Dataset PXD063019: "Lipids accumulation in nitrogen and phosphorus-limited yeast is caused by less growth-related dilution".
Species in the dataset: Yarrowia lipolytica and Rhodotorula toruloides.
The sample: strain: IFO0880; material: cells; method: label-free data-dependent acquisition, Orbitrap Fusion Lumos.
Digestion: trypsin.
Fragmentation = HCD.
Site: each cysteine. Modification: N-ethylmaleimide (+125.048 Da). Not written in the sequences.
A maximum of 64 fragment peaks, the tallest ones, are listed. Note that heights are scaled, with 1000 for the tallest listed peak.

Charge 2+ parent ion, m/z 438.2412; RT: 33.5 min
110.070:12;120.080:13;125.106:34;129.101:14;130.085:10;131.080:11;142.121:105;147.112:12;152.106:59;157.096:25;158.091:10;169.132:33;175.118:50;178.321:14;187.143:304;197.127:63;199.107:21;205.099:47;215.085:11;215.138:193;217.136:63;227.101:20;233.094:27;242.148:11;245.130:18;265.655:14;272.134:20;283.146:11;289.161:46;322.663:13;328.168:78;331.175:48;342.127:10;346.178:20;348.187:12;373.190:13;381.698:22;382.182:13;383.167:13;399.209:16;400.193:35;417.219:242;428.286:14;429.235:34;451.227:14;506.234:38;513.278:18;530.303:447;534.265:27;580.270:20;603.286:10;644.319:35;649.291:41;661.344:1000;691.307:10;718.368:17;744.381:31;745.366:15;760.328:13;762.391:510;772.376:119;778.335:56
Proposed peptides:
* LTMLQNR (prob. 99%)
PTMs: none; Calculated mass: 874.4695 Da; Error: -1.9 ppm; Matched intensity: 81%; Cleavages seen: 6 of 6; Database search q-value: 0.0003; Neutral mass: 874.468 Da; Stretches of unproven order: none
Interpreted peaks: 158.091 -> y1-NH3 | 175.118 -> y1 | 187.143 -> a2 | 197.127 -> b2-H2O | 205.099 -> int TM-CO | 215.085 -> int TM-H2O | 215.138 -> b2 | 217.136 -> int ML-CO | 233.094 -> int TM | 242.148 -> int LQ | 245.130 -> int ML | 265.655 -> y4²⁺ | 272.134 -> y2-NH3 | 289.161 -> y2 | 322.663 -> y5-NH3²⁺ | 328.168 -> b3-H2O | 331.175 -> y5²⁺ | 346.178 -> b3 | 373.190 -> y6-NH3²⁺ | 381.698 -> y6²⁺ | 399.209 -> y3-H2O | 400.193 -> y3-NH3 | 417.219 -> y3 | 429.235 -> precursor-H2O²⁺ | 513.278 -> y4-NH3 | 530.303 -> y4 | 644.319 -> y5-NH3 | 661.344 -> y5 | 744.381 -> y6-H2O | 745.366 -> y6-NH3 | 762.391 -> y6